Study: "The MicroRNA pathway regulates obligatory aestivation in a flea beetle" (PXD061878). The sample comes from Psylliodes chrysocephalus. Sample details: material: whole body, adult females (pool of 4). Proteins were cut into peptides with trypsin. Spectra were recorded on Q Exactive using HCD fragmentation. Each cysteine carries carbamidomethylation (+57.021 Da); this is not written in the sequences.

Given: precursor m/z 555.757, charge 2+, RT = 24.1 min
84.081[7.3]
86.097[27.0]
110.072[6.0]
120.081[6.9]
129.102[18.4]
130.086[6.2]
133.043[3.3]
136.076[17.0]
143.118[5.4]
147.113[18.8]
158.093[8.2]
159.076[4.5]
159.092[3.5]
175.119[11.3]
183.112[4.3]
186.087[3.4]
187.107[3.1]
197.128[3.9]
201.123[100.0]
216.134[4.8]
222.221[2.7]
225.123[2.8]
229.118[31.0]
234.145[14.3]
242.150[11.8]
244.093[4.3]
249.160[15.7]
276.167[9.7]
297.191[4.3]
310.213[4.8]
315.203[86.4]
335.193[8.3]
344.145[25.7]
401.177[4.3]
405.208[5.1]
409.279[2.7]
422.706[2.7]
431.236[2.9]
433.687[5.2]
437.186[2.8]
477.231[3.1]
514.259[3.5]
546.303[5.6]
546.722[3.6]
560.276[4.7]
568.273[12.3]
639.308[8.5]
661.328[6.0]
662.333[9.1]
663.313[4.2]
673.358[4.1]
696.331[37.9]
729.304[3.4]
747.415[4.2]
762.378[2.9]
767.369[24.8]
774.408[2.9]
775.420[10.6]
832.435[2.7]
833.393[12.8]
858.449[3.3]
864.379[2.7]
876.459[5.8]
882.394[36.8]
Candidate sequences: {"DLDAGAYETR": "near certain"}
Mods: none
Elemental formula: C46H71N13O19
Explained intensity: 50%
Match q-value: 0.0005
From protein: Ig-like domain-containing protein (PSYICH_LOCUS13804, A0A9P0GKQ7)
Protein positions: 422-431
Species: Psylliodes chrysocephalus
Observed mass: 1109.499 Da
Peak labels:
* 201.123 = a2
* 696.331 = y6
* 882.394 = y8
* 229.118 = b2
* 86.097 = imm(L/I)
* 344.145 = b3
* 767.369 = y7
* 136.076 = imm(Y)
* 568.273 = y4
* 175.119 = y1
* 276.167 = y2
* 639.308 = y5
* 158.093 = y1-NH3
* 405.208 = y3
* 244.093 = internal-DAG
* 864.379 = y8-H2O
Likely interfering peptide: REDLFITSK, 2+, precursor 554.80. Ions: y1 147.113, y2 234.145, y3 335.193, b3 401.177, b4 514.259, b5 661.328